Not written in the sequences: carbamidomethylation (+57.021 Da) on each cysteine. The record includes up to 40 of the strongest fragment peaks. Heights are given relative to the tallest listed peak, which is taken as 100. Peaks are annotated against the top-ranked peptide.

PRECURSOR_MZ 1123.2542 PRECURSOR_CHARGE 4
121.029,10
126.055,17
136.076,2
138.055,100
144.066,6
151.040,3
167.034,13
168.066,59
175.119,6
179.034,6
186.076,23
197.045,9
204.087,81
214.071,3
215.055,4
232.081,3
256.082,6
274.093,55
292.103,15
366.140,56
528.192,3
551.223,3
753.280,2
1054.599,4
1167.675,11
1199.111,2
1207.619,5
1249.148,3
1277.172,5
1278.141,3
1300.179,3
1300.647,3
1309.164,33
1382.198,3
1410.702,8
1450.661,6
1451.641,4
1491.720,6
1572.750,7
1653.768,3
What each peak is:
138.055 oxonium HexNAc fragment
204.087 oxonium HexNAc
168.066 oxonium HexNAc-2H2O
366.140 oxonium HexHexNAc
274.093 oxonium NeuAc-H2O
1309.164 Y1^2
186.076 oxonium HexNAc-H2O
292.103 oxonium NeuAc
1167.675 b10
1410.702 Y2^2
1572.750 Y4^2
144.066 oxonium HexNAc fragment
1491.720 Y3^2
175.119 y1
1207.619 Y0^2
1054.599 b9
528.192 oxonium Hex2HexNAc
1653.768 Y5^2
551.223 y4
753.280 y6
Sequence: KIESINQQLLPLGNISDNM[Oxidation]DR with an N-glycan of about 2076 Da, composition not settled, 90%

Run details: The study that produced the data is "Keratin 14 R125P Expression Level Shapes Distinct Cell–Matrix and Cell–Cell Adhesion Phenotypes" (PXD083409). The material is from Homo sapiens. Sample details: material: integrin adhesion complexes from keratinocytes; time: 72 h culture; extract: DTBP-crosslinked integrin adhesion complex isolation, in-gel trypsin digestion. Digestion: trypsin. Measured on Q Exactive HF.